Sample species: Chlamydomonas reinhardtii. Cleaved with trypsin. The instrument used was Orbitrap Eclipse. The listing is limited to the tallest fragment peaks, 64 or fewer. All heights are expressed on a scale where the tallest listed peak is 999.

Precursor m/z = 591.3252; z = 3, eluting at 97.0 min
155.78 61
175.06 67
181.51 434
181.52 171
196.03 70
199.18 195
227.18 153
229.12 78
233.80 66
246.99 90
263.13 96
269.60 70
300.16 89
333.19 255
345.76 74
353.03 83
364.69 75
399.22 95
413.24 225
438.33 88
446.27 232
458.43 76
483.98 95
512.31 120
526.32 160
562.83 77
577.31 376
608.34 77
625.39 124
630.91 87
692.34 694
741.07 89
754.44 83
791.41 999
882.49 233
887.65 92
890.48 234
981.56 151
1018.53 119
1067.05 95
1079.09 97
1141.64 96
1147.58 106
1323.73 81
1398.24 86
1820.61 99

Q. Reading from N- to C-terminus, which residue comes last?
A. That is arginine (R).

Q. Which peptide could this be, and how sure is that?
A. ILADIVEQVVDMIGTR (confidence 99%)

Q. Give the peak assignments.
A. y3 at 333.19; y4 at 446.27; y5 at 577.31; y6 at 692.34; y7 at 791.41; y8 at 890.48; y9 at 1018.53; y10 at 1147.58; b2 at 227.18; b4 at 413.24; b5 at 526.32; b6 at 625.39; b7 at 754.44; b8 at 882.49; b9 at 981.56; a2 at 199.18; DI internal at 229.12; LAD internal at 300.16; ADIV internal at 399.22

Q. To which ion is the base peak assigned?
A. That's y7 at m/z 791.41, in other words the last 7 residues (VDMIGTR), charge 1+.

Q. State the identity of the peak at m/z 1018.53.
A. The peak at m/z 1018.53 is the ion y9, which here means the last 9 residues (QVVDMIGTR), charge 1+.

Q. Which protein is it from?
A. Uncharacterized protein (CHLRE_01g029350v5, A0A2K3E6N2), residues 27 to 42.